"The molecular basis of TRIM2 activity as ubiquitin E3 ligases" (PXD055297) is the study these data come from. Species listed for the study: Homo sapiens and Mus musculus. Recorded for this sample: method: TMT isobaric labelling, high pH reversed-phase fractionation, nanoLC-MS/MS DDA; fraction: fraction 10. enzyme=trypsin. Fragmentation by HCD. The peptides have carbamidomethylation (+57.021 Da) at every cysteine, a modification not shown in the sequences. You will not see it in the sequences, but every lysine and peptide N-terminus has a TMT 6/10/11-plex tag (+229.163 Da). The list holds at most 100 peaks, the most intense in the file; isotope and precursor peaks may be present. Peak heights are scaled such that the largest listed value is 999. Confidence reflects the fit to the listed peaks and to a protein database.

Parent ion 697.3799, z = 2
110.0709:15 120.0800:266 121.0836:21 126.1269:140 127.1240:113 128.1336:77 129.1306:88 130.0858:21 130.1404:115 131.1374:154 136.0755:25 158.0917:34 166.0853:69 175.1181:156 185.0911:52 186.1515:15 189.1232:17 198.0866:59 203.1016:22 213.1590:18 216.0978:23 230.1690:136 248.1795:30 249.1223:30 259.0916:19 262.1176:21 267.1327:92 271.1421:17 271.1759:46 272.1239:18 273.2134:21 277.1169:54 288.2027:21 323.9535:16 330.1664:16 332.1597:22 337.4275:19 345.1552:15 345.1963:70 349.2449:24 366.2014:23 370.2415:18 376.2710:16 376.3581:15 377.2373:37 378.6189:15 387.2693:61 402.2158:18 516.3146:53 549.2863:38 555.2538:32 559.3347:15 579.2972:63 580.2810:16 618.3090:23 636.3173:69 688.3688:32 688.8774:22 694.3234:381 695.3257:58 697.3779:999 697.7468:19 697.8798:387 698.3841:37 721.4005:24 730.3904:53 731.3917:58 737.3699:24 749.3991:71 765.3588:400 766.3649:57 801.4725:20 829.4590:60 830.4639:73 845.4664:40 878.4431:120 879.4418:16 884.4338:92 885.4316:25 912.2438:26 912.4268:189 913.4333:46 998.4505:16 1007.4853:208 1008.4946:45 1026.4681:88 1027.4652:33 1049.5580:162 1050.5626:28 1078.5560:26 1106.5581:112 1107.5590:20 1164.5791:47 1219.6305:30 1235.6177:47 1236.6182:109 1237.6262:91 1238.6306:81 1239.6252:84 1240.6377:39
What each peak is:
| m/z | ion |
|---|---|
| 175.1181 | y1 +R |
| 288.2027 | y2 +L |
| 387.2693 | y3 +V |
| 516.3146 | y4 +E |
| 845.4664 | y7 +SLE |
| 1049.5580 | y9 +GF |
| 345.1963 | b1 +N[+0.9840] |
| 402.2158 | b2 +G |
| 549.2863 | b3 +F |
| 636.3173 | b4 +S |
| 749.3991 | b5 +L |
| 878.4431 | b6 +E |
| 1007.4853 | b7 +E |
| 1106.5581 | b8 +V |
| 1219.6305 | b9 +L |
| 158.0917 | y1-NH3 |
| 271.1759 | y2-NH3 |
| 370.2415 | y3-NH3 |
| 618.3090 | b4-H2O |
| 731.3917 | b5-H2O |
| 1078.5560 | a8 |
| 688.3688 | p-H2O++ |
| 697.3779 | p++ |
| 330.1664 | internal SLE |
| 120.0800 | Imm-F |
| 230.1690 | cleaved tag |
| 126.1269 | reporter |
| 127.1240 | reporter |
| 128.1336 | reporter |
| 129.1306 | reporter |
| 130.1404 | reporter |
| 131.1374 | reporter |
| 121.0836 | Imm-F M+1 |
| 697.8798 | p++ M+1 |
| 698.3841 | p++ M+2 |
| 879.4418 | b6 M+1 |
| 1008.4946 | b7 M+1 |
| 1050.5626 | y9 M+1 |
| 1107.5590 | b8 M+1 |
Hits:
#1 N[+0.9840]GFSLEEVLR - 99%
Chemical formula: C59[13C]4H101N14[15N]O20
Matched intensity: 57%
Bonds covered: 9 of 9
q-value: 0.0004
Measured neutral mass: 1392.745 Da
Residues whose order the peaks leave open: none